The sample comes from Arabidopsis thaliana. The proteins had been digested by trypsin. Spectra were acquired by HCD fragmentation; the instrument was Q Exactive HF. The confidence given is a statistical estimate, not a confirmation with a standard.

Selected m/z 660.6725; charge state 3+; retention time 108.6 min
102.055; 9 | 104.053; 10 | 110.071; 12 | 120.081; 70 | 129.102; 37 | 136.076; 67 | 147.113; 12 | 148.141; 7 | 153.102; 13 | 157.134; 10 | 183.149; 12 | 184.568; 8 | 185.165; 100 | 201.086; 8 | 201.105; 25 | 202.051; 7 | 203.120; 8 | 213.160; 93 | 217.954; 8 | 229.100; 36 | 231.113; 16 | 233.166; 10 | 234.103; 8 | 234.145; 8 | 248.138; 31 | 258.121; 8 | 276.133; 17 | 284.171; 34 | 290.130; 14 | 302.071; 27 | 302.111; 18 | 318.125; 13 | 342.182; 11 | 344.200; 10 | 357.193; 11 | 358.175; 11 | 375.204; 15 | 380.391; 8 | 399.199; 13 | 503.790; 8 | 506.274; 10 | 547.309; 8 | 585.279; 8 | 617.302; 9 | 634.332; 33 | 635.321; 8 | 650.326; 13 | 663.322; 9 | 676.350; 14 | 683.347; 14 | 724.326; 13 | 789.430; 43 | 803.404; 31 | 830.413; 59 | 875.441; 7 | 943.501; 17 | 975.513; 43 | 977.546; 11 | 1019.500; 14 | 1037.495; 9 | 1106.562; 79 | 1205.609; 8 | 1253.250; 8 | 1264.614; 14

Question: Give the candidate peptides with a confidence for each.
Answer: QFVPMLGTYIFNGIDHK, secure, 99%

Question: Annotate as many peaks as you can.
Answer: 147.113 = y_1, 284.171 = y_2, 399.199 = y_3, 683.347 = y_6, 342.182 = y_6^2, 830.413 = y_7, 943.501 = y_8, 1106.562 = y_9, 1264.614 = y_11, 803.404 = y_14^2, 276.133 = b_2, 375.204 = b_3, 1037.495 = b_9, 129.102 = y_1-18, 258.121 = b_2-18, 357.193 = b_3-18, 358.175 = b_3-17, 585.279 = b_5-18, 1019.500 = b_9-18, 248.138 = a_2, 201.105 = internal PM-28, 229.100 = internal PM, 104.053 = Imm-M, 110.071 = Imm-H, 120.081 = Imm-F, 136.076 = Imm-Y
Probable co-eluting peptide: IVMWLEELASK [z=2] - 213.160 = b_2, 234.145 = y_2, 344.200 = b_3, 547.309 = y_5, 676.350 = y_6, 789.430 = y_7, 975.513 = y_8